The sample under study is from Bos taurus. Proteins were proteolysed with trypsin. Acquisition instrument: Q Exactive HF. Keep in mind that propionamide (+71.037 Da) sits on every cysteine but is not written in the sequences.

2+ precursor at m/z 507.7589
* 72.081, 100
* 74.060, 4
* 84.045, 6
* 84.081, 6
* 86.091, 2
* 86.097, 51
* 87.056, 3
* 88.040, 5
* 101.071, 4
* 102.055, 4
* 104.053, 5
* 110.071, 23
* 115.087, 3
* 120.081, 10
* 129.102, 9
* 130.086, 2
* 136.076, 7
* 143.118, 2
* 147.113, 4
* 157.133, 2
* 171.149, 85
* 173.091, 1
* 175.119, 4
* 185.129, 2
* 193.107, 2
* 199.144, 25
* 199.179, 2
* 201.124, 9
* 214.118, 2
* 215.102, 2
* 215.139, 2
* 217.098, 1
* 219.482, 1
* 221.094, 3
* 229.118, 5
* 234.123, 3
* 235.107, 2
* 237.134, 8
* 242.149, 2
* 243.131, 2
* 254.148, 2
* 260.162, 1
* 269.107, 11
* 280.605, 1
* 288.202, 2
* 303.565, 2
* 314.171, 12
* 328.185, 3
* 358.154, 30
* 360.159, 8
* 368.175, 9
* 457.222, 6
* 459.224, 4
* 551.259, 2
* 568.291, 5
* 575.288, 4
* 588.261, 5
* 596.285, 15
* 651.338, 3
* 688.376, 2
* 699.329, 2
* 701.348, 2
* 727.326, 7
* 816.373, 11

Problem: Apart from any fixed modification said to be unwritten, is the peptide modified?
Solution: No.

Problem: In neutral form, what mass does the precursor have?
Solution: With 1.00728 as the proton mass, (m/z − 1.00728) × 2 = 1013.503 Da.

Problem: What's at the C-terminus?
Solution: Alanine (A)

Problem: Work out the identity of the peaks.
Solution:
221.09: y(2)
358.15: y(3)
457.22: y(4)
229.12: y(4)^2+
588.26: y(5)
701.35: y(6)
816.37: y(7)
199.14: b(2)
314.17: b(3)
171.15: a(2)
215.10: int(VD)
237.13: int(VH)
269.11: int(HM)
328.19: int(VDL)
360.16: int(DLM)
368.18: int(MVH)
459.22: int(VDLM)
72.08: Imm-V
86.10: Imm-L/I
88.04: Imm-D
104.05: Imm-M
110.07: Imm-H

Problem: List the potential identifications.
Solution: VVDLMVHMA
Confidence: 99%

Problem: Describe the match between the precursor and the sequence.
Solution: The deviation from the calculated m/z of 507.7592 is -0.6 ppm.

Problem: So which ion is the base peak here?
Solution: The signal at m/z 72.081 is annotated Imm-V: the immonium ion of valine.

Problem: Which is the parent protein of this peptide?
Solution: Glyceraldehyde-3-phosphate dehydrogenase (GAPDH, P10096), residues 322 to 330.

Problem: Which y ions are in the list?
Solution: y2, y3, y4, y5, y6 and y7.